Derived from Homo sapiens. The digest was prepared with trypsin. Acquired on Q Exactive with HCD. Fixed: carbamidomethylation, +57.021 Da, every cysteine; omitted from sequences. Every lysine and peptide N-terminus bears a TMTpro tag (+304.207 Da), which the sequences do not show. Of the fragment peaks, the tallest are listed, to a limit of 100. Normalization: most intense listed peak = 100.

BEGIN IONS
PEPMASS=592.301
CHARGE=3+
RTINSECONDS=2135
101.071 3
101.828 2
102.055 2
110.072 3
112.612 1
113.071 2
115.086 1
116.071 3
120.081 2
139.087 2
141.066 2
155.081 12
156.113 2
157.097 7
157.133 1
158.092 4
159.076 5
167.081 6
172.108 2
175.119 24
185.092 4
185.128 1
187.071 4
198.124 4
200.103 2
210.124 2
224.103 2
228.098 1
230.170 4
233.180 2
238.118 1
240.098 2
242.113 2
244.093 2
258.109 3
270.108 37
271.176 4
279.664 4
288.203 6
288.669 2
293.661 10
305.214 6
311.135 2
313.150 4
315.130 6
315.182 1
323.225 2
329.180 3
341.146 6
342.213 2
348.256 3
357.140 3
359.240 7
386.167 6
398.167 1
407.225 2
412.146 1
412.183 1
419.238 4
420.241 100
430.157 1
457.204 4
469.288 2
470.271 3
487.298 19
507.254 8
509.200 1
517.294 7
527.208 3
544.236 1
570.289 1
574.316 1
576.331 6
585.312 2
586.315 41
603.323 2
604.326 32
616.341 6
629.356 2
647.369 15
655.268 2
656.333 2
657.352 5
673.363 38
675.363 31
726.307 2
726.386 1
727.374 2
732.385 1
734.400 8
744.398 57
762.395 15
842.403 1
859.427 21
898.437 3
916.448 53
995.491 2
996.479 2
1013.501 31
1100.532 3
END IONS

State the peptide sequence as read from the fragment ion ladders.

The precursor at m/z 592.301, charge 3+, has a neutral mass of 1773.881 Da.

y series, reading in from the C-terminus, initial value water plus a proton (19.018):
y1 175.119: +156.101 = R
y2 288.203: +113.084 = L/I
y3 359.240: +71.037 = A
y4 487.298: +128.058 = Q
y5 616.341: +129.043 = E
y6 673.363: +57.022 = G
y7 744.398: +71.035 = A
y8 859.427: +115.029 = D
y9 916.448: +57.021 = G
y10 1013.501: +97.053 = P
y11 1100.532: +87.031 = S
Taking the last y ion from MH+ leaves 674.36 = an unresolved gap

Reading the b ions from the N-terminus, with a proton (1.007) as the start:
b1 420.241: +419.234 = D with the terminal +304.21
b2 517.294: +97.053 = P
b3 604.326: +87.032 = S
b4 675.363: +71.037 = A
b5 762.395: +87.032 = S

The peptide that matches is DPSASPGDAGEQAIR, with a calculated mass of 1773.882 Da. The masses do not tell L from I, so that choice is not read from the ladders.

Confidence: high
Assignments: 101.071 = imm(Q), 102.055 = imm(E), 141.066 = SA-H2O internal, 155.081 = PG internal, 157.097 = PS-CO internal, 157.133 = AI-CO internal, 158.092 = y1-NH3, 159.076 = SA internal, 167.081 = PS-H2O internal, 172.108 = QA-CO internal, 175.119 = y1, 185.092 = PS internal, 185.128 = AI internal, 187.071 = DA internal, 200.103 = QA internal, 224.103 = SPG-H2O internal, 240.098 = EQ-H2O internal, 242.113 = SPG internal, 244.093 = GDA internal, 258.109 = EQ internal, 270.108 = PGD internal, 271.176 = y2-NH3, 288.203 = y2, 305.214 = tag ion, 313.150 = ASPG internal, 315.130 = GEQ internal, 341.146 = PGDA internal, 342.213 = y3-NH3, 357.140 = SPGD internal, 359.240 = y3, 386.167 = AGEQ internal, 398.167 = PGDAG internal, 420.241 = b1, 469.288 = y4-H2O, 470.271 = y4-NH3, 487.298 = y4, 507.254 = y10++, 517.294 = b2, 527.208 = PGDAGE internal, 576.331 = a3, 586.315 = b3-H2O, 604.326 = b3, 616.341 = y5, 647.369 = a4, 656.333 = y6-NH3, 657.352 = b4-H2O, 673.363 = y6, 675.363 = b4, 726.386 = y7-H2O, 727.374 = y7-NH3, 734.400 = a5, 744.398 = y7, 762.395 = b5, 842.403 = y8-NH3, 859.427 = y8, 898.437 = y9-H2O, 916.448 = y9, 995.491 = y10-H2O, 996.479 = y10-NH3, 1013.501 = y10, 1100.532 = y11